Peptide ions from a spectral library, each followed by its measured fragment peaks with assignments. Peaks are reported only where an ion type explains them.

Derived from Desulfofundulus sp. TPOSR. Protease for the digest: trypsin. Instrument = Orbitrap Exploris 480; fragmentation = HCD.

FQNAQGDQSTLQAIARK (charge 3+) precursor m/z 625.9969
101.071 15 immonium Q
120.081 100 immonium F
129.103 27 y1-H2O
130.086 8 y1-NH3
147.114 16 y1
259.109 14 b2-NH3
276.136 33 b2
314.147 9 internal-QNA
374.251 10 y3
390.177 9 b3
487.339 14 y4
558.378 26 y5
620.325 10 p-NH3^3
644.357 30 y12^2
686.434 36 y6
699.377 9 y13-H2O^2
699.875 23 y13-NH3^2
708.385 24 y13^2
743.906 22 y14^2
792.417 15 y15-NH3^2
799.510 20 y7
800.928 60 y15^2
801.428 77 y15^2 M+1
856.455 14 y16-NH3^2
900.563 10 y8
987.603 15 y9
1287.709 14 y12
Confidence in the match: confident, 99%

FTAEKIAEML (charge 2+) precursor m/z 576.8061
102.056 5 immonium E
104.053 39 immonium M
120.081 100 immonium F
132.103 37 y1
221.130 44 a2
231.114 13 b2-H2O
249.125 16 b2
263.144 19 y2
302.151 9 b3-H2O
314.173 4 internal-IAE
442.268 13 internal-AEKI
449.206 7 b4
672.382 5 b6-H2O
690.389 9 b6
704.402 7 y6
761.422 8 b7
833.444 5 y7
890.470 24 b8
904.485 26 y8
1005.530 9 y9
1021.513 6 b9
Confidence in the match: confident, 99%

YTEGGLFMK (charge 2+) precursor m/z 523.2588
102.056 2 immonium E
120.082 7 immonium F
129.103 9 y1-H2O
130.087 3 y1-NH3
136.076 100 immonium Y
147.114 8 y1
203.102 3 internal-TE-CO
228.135 3 internal-GGL
231.098 3 internal-TE
237.125 40 a2
247.109 12 b2-H2O
265.120 11 b2
278.154 11 y2
357.178 4 internal-EGGL
375.205 3 internal-GGLF
425.224 15 y3
514.253 2 p-H2O^2
538.307 2 y4
595.329 5 y5
652.352 31 y6
763.383 12 y7-H2O
781.395 51 y7
864.430 4 y8-H2O
882.444 35 y8
Confidence in the match: confident, 99%

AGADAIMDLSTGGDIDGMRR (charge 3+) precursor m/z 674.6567
101.072 5 a2
129.066 18 b2
175.120 7 y1
187.072 4 internal-AD
200.104 8 b3
244.094 9 internal-GAD
258.110 5 internal-ADA
297.120 4 b4-H2O
315.131 20 b4
358.175 6 a5
368.158 4 b5-H2O
374.203 5 y6^2
386.170 20 b5
499.253 5 b6
519.285 19 y4
539.263 5 y10^2
582.778 12 y11^2
639.320 42 y12^2
696.834 34 y13^2
747.399 7 y6
762.355 100 y14^2
818.897 50 y15^2
854.417 33 y16^2
911.930 26 y17^2
947.448 7 y18^2
975.953 6 y19^2
Confidence in the match: confident, 99%

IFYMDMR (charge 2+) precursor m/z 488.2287
104.054 1 immonium M
120.081 42 immonium F
136.076 12 immonium Y
158.093 1 y1-NH3
175.120 8 y1
233.166 50 a2
247.077 2 internal-MD
261.161 15 b2
267.117 3 internal-YM-CO
283.145 5 internal-FY-CO
289.133 3 y2-NH3
295.113 1 internal-YM
306.161 58 y2
311.139 2 internal-FY
404.161 3 y3-NH3
410.141 5 internal-YMD
421.190 6 y3
535.202 2 y4-NH3
552.230 21 y4
557.208 1 internal-FYMD
698.267 3 y5-NH3
715.293 100 y5
862.363 49 y6
Confidence in the match: confident, 99%

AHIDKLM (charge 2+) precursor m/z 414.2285
104.053 17 immonium M
110.072 19 immonium H
150.059 43 y1
181.110 24 a2
209.105 100 b2
244.131 12 internal-DK
304.183 10 b3-H2O
322.189 27 b3
339.704 10 b6^2
357.216 18 internal-IDK
378.710 55 y6^2
391.240 9 y3
437.218 16 b4
470.299 31 internal-IDKL
494.278 6 internal-HIDK
506.268 12 y4
565.311 21 b5
619.354 27 y5
660.386 11 b6-H2O
678.398 10 b6
Confidence in the match: confident, 99%